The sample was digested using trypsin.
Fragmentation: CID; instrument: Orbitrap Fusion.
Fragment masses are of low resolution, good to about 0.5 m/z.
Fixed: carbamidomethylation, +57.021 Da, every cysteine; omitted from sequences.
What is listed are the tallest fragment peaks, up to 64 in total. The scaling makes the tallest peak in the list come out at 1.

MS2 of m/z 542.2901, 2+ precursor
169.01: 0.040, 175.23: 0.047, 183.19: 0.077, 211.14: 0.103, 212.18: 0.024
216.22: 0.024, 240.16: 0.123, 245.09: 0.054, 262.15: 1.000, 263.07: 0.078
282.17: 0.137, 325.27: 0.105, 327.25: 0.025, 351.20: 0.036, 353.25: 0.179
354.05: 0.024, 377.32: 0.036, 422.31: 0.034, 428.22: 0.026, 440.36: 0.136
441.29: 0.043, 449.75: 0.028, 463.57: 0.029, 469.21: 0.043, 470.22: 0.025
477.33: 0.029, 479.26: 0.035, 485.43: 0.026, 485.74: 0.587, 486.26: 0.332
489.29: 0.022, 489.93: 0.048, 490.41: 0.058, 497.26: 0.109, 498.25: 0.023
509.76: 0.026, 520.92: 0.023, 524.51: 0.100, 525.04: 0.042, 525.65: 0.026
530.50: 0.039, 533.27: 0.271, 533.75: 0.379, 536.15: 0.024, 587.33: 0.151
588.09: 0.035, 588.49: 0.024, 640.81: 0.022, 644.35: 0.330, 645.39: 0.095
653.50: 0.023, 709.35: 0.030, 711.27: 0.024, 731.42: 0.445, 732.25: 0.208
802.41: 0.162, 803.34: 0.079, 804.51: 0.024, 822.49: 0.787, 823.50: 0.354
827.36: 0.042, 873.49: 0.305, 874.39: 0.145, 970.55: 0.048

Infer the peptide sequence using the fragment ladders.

The precursor has m/z 542.2901 and charge 2+, which gives a neutral mass of 1082.566 Da.

Series: y; read from: C-terminus; start: water plus a proton (19.018):
y1 175.23: +156.21 = R
y2 262.15: +86.92 = S
y3 377.32: +115.17 = D
y4 490.41: +113.09 = L/I
y5 587.33: +96.92 = P
y6 644.35: +57.02 = G
y7 731.42: +87.07 = S
y8 802.41: +70.99 = A
y9 873.49: +71.08 = A
y10 970.55: +97.06 = P
Whole peptide (MH+) minus the last y ion: 113.02 = L/I

Series: b; read from: N-terminus; start: a proton (1.007):
b2 211.14: +210.13 = a mass that would fit L/I + P
b3 282.17: +71.03 = A
b4 353.25: +71.08 = A
b5 440.36: +87.11 = S
b6 497.26: +56.90 = G
b ion 822.49: +325.23 = an unresolved gap
From the last b ion up to MH+ less water: 243.07 = a mass that would fit D + K/Q, or E + N, or G + W, or R + S

Matched peptide: LPAASGPLDSR. Calculated mass: 1082.572 Da. The mass differences alone cannot distinguish L from I.

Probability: 0.99
Explained peaks: {"y1": 175.23, "a2": 183.19, "b2": 211.14, "y2-NH3": 245.09, "y2": 262.15, "b3": 282.17, "a4": 325.27, "b4": 353.25, "b4 13C": 354.05, "y3": 377.32, "b5-H2O": 422.31, "b5": 440.36, "b5 13C": 441.29, "b6-H2O": 479.26, "y10++": 485.74, "y4": 490.41, "b6": 497.26, "b6 13C": 498.25, "parent-H2O++": 533.27, "y5": 587.33, "y6": 644.35, "y6 13C": 645.39, "y7": 731.42, "y7 13C": 732.25, "y8": 802.41, "y8 13C": 803.34, "b9": 822.49, "b9 13C": 823.50, "y9": 873.49, "y9 13C": 874.39, "y10": 970.55}